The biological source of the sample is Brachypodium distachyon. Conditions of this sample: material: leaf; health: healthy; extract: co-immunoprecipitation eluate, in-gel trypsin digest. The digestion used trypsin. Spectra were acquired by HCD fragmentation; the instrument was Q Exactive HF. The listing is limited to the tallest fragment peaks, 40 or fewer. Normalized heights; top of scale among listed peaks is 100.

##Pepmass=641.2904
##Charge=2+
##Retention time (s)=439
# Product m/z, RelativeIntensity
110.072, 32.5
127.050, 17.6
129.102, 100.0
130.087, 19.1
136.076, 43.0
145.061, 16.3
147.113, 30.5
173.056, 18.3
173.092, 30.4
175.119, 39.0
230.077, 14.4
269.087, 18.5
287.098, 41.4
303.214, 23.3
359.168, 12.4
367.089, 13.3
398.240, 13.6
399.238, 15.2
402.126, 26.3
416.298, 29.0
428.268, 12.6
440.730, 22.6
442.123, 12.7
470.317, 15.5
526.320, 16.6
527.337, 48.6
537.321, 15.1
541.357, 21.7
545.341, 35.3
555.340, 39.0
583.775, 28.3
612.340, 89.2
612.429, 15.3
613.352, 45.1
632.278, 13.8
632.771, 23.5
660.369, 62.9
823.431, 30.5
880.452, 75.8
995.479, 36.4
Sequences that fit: {"N[+0.9840]GNDGYDEIRK": "99%"}
PTMs: deamidation on N1
Molecular formula: C52H80N16O22
Calculated monoisotopic mass: 1280.5633 Da
Precursor error: +2.3 ppm
Bonds covered: 10 of 10
Protein's organism: Brachypodium distachyon
Measured neutral mass: 1280.566 Da
Order not fixed by the main ion series: none
Explained peaks: 147.113 (y1); 303.214 (y2); 416.298 (y3); 545.341 (y4); 660.369 (y5); 823.431 (y6); 880.452 (y7); 440.730 (y7(2+)); 995.479 (y8); 583.775 (y10(2+)); 173.056 (b2); 287.098 (b3); 402.126 (b4); 129.102 (y1-18); 130.087 (y1-17); 269.087 (b3-18); 442.123 (b5-17); 145.061 (a2); 632.278 (prec-18(2+)); 632.771 (prec-17(2+)); 230.077 (internal ND); 399.238 (internal EIR); 136.076 (imm(Y))